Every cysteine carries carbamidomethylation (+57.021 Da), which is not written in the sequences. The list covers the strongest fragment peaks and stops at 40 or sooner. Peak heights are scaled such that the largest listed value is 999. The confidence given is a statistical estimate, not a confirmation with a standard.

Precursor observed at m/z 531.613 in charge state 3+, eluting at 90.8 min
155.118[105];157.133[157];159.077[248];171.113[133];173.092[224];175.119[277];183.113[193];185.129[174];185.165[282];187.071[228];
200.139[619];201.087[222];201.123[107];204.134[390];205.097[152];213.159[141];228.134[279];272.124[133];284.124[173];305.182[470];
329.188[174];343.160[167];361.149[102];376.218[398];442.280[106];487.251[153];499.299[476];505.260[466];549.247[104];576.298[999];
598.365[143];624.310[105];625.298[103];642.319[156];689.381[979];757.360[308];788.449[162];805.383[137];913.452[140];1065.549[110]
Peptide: NLTAQGGYVLAEATGK, 0.99
Molecular formula: C69H113N19O24
Monoisotopic mass: 1591.8206 Da
Matched intensity: 70%
Backbone bonds with an ion: 10 of 15
Protein: Transketolase (tkt, Q5LSA3)
Observed mass: 1591.817 Da
Order not fixed by the main ion series: N1-L2, T3-Q5, G15-K16
Peak labels: y2 +GK = 204.134; y3 +T = 305.182; y4 +A = 376.218; y5 +E = 505.260; y6 +A = 576.298; y7 +L = 689.381; y8 +V = 788.449; y11 +GGY = 1065.549; b2 +NL = 228.134; b7 = 642.319; b8 +Y = 805.383; y5-H2O = 487.251; b7-H2O = 624.310; b7-NH3 = 625.298; a2 = 200.139; internal-LA-CO = 157.133; internal-TG = 159.077; internal-TA = 173.092; internal-LA = 185.129; internal-VL-CO = 185.165; internal-AE = 201.087; internal-VL = 213.159; internal-AEA = 272.124

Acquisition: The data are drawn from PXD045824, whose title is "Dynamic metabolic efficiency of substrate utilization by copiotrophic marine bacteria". The study covers Alteromonas macleodii and Ruegeria pomeroyi DSS-3. Recorded for this sample: strain: DSS-3; material: cells; medium: acetate. Cleavage enzyme: trypsin. Note that the instrument was Orbitrap Fusion.